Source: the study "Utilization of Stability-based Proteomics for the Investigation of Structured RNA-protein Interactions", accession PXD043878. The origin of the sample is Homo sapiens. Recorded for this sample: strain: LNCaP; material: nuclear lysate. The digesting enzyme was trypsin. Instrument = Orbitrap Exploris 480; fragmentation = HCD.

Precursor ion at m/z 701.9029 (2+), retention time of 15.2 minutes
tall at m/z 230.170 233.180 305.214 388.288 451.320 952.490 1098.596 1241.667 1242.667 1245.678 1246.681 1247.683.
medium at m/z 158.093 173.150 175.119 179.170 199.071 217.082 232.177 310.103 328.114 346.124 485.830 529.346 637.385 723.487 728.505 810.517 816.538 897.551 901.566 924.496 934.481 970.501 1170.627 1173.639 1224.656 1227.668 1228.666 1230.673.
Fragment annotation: b2-18 199.071, b2 217.082, cleaved tag 305.214, b3-18 328.114, b3 346.124, y1 451.320, y4^2 529.346, y6^2 637.385, a6 924.496, b6-18 934.481, b6 952.490
Top candidate: [Acetyl]-SSESSK[TMTpro]K[TMTpro]
How sure: firm, 99%
Other contenders: n/a
Modifications: acetylation on the N-terminus, a TMTpro tag on K6 and a TMTpro tag on K7; Bonds covered: 4 of 6; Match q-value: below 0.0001; Neutral mass: 1401.791 Da